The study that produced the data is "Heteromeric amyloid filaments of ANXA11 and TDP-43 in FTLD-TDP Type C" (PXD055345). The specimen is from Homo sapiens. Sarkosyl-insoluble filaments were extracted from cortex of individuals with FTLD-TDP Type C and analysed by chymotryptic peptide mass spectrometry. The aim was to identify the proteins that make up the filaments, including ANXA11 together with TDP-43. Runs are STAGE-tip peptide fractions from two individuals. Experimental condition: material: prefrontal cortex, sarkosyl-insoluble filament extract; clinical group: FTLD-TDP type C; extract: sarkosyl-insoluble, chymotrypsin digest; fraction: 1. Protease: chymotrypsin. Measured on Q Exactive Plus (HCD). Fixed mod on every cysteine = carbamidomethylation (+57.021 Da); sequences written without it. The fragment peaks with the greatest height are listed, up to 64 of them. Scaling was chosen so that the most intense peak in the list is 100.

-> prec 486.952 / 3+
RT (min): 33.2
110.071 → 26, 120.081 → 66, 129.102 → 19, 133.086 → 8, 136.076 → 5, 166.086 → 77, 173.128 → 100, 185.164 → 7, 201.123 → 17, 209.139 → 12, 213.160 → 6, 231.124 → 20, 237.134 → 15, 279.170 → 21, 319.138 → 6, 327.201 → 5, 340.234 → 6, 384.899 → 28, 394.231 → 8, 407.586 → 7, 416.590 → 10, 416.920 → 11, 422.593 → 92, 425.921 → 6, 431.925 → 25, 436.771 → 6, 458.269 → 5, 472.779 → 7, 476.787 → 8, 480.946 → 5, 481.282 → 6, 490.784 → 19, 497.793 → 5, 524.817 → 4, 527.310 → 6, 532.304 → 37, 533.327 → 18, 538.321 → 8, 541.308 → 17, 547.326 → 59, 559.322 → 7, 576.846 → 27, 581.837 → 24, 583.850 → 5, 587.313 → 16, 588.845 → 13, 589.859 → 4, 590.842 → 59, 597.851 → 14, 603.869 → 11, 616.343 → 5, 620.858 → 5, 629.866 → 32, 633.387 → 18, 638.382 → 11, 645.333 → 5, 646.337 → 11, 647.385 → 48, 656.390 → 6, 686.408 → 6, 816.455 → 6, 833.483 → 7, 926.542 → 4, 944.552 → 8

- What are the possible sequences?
  SLTRETKKHVLF
Certainty: 99%

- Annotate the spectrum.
  173.128 a2 | 166.086 y1 | 120.081 imm F | 590.842 b10++ | 647.385 b11++ | 532.304 b9-H2O++ | 629.866 y10++ | 110.071 imm H | 581.837 b10-H2O++ | 279.170 y2 | 201.123 b2 | 541.308 b9++ | 587.313 b5 | 237.134 int HV | 209.139 int HV-CO | 638.382 b11-H2O++ | 944.552 b8 | 559.322 a5 | 185.164 int VL-CO | 472.779 b8++ | 816.455 b7 | 436.771 y7++ | 213.160 int VL | 686.408 y11++ | 481.282 parent-H2O+++ 13C | 620.858 y10-H2O++ | 458.269 b4 | 480.946 parent-H2O+++ | 926.542 b8-H2O

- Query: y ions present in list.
  y1, y2, y7, y10 and y11.